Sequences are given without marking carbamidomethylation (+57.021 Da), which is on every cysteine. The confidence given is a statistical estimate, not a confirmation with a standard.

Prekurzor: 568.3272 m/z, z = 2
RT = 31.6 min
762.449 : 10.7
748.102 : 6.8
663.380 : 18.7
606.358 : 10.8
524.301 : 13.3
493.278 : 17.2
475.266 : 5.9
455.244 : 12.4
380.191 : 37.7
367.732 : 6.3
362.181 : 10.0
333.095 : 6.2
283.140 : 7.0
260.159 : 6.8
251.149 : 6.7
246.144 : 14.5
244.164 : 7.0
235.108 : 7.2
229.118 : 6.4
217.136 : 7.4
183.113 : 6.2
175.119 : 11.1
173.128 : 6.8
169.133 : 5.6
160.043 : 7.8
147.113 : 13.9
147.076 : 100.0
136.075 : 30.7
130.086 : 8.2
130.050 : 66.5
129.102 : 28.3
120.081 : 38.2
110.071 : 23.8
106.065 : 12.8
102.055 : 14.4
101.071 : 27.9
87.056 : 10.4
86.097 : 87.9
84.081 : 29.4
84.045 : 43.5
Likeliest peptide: ELHLLGVQVQ, firm, 98%
Theoretical neutral mass: 1134.6397 Da
Specificity: one end was not made by the enzyme
Peak identities: 147.076: y1 | 246.144: y2 | 380.191: b3 | 493.278: b4 | 606.358: b5 | 663.380: b6 | 762.449: b7 | 130.050: y1-NH3 | 229.118: y2-NH3 | 362.181: b3-H2O | 475.266: b4-H2O | 102.055: a1 | 251.149: internal LH | 84.045: immonium E-H2O | 86.097: immonium L/I | 101.071: immonium Q | 110.071: immonium H

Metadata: Cleaved with trypsin. Spectra were recorded on Q Exactive HF using HCD fragmentation.